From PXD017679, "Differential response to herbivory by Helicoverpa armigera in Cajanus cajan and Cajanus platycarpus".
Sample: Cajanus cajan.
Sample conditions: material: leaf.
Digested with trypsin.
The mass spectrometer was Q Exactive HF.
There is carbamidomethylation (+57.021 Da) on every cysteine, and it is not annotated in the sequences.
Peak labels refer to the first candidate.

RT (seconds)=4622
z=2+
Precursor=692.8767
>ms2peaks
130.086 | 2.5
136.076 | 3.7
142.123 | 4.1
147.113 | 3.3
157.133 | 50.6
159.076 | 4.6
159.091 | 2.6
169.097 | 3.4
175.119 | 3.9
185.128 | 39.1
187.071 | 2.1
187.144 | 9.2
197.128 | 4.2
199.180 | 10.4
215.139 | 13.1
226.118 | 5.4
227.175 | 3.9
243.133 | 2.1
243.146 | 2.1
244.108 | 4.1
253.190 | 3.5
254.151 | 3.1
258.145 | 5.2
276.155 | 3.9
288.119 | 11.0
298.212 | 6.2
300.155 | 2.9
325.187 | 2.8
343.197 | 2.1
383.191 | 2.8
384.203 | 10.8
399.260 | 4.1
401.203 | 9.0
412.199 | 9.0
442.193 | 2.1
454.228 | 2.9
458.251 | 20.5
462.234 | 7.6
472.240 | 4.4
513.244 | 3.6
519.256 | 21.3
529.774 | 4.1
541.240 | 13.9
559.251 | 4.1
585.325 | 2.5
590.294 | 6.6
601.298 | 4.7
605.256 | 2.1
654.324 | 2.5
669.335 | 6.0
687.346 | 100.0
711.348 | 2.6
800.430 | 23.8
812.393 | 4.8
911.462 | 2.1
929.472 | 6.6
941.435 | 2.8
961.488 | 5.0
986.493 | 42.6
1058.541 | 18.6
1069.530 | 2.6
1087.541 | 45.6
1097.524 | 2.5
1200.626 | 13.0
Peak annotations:
- 147.113: y1
- 276.155: y2
- 462.234: y3
- 519.256: y4
- 590.294: y5
- 687.346: y6
- 800.430: y7
- 929.472: y8
- 986.493: y9
- 1087.541: y10
- 1200.626: y11
- 185.128: b2
- 298.212: b3
- 399.260: b4
- 585.325: b6
- 130.086: y1-17
- 258.145: y2-18
- 669.335: y6-18
- 911.462: y8-18
- 1069.530: y10-18
- 157.133: a2
- 159.076: internal TG
- 169.097: internal PA
- 187.071: internal GE
- 187.144: internal IT-28
- 197.128: internal IT-18
- 199.180: internal II-28
- 215.139: internal IT
- 226.118: internal PAG
- 227.175: internal II
- 243.133: internal EL
- 244.108: internal GW
- 288.119: internal TGE
- 300.155: internal GEL
- 401.203: internal ITGE
- 412.199: internal PAGW
- 541.240: internal PAGWE
- 159.091: imm(W)
Peptide candidates:
1. AIITGELPAGWEK - 99%
Elemental formula: C64H101N15O19
Calculated mass: 1383.7398 Da
Mass error: -0.7 ppm
Share of listed intensity explained: 80%
Backbone bonds with an ion: 11 of 12
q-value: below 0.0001
Organism: Cajanus cajan
Order not shown by the fragments: A1-I2